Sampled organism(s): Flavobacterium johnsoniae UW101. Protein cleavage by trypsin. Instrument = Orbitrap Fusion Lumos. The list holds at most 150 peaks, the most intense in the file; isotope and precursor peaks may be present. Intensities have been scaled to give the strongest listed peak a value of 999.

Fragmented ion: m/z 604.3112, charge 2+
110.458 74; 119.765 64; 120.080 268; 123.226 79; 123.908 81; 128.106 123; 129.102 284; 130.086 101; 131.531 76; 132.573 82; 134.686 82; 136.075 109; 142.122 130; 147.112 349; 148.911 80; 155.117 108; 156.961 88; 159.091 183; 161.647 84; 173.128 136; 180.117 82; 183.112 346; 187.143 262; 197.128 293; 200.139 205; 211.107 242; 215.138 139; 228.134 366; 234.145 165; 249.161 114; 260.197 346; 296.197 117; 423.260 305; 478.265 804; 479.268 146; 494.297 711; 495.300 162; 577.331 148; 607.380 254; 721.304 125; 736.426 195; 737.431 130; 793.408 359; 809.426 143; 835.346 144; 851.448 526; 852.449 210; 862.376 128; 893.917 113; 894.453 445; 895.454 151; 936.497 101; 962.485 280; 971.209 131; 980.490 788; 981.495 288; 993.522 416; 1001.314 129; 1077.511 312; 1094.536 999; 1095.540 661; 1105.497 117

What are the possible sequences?
INEDEIAYLK
How sure: very high, 99%
Also possible: none

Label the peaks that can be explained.
1094.536 = y9, 980.490 = y8, 494.297 = y4, 1095.540 = y9 13C, 851.448 = y7, 228.134 = b2, 147.112 = y1, 260.197 = y2, 1077.511 = y9-NH3, 423.260 = y3, 981.495 = y8 13C, 129.102 = y1-H2O, 962.485 = y8-H2O, 607.380 = y5, 211.107 = b2-NH3, 852.449 = y7 13C, 200.139 = a2, 736.426 = y6, 495.300 = y4 13C, 737.431 = y6 13C, 136.075 = imm. Y, 130.086 = y1-NH3

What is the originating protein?
DNA mismatch repair protein MutS domain protein (Fjoh_2709, A5FGE2), residues 85 to 94.

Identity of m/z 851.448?
m/z 851.448 is due to y7, that is, the last 7 residues (DEIAYLK), charge 1+.

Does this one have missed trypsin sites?
None were missed.

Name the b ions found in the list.
b2.